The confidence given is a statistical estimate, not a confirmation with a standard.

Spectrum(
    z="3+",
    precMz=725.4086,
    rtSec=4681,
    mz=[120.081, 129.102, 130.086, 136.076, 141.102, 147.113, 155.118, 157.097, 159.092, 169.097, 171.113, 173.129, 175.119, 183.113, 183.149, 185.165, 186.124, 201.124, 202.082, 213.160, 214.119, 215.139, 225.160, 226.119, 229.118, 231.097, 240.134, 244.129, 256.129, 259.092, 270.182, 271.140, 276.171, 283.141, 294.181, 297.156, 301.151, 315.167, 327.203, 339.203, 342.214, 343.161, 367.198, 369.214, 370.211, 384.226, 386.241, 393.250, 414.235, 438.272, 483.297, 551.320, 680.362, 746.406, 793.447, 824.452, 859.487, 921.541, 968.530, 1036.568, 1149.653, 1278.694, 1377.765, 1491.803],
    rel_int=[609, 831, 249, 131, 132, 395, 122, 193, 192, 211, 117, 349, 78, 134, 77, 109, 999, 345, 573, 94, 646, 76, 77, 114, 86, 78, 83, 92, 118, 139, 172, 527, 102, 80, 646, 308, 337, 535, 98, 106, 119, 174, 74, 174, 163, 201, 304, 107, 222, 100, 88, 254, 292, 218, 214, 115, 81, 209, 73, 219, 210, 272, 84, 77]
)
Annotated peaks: F immonium at 120.081, y(1)-H2O at 129.102, y(1)-NH3 at 130.086, y(1) at 147.113, int(GV) at 157.097, int(LG) at 171.113, a(2) at 173.129, b(2)-H2O at 183.113, int(VL-CO) at 185.165, int(NV-CO) at 186.124, b(2) at 201.124, int(SN) at 202.082, int(VL) at 213.160, int(NV) at 214.119, int(VE) at 229.118, int(DK) at 244.129, int(VLG) at 270.182, int(GVN) at 271.140, y(2)-H2O at 276.171, int(SNV-H2O) at 283.141, y(2) at 294.181, b(3)-H2O at 297.156, int(SNV) at 301.151, b(3) at 315.167, int(NVL) at 327.203, int(NVE) at 343.161, int(GVNV) at 370.211, int(NVLG) at 384.226, a(4) at 386.241, y(3) at 393.250, b(4) at 414.235, y(5) at 551.320, y(6) at 680.362, y(13)++ at 746.406, y(7) at 793.447, y(15)++ at 824.452, y(8) at 921.541, y(9) at 1036.568, y(10) at 1149.653, y(11) at 1278.694, y(12) at 1377.765, y(13) at 1491.803
Leading candidate: LSNVLGVNVELDKIEGTVFK
Confidence in the match: 99%
Calculated monoisotopic mass: 2173.1994 Da
Backbone bonds with an ion: 16 of 19
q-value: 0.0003

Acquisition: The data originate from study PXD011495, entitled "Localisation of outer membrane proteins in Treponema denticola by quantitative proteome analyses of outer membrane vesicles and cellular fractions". The sample was taken from Treponema denticola ATCC 35405. The sample: strain: ATCC 35405. Proteins were subjected to digestion with trypsin. MS2 spectra: HCD, acquired on Q Exactive.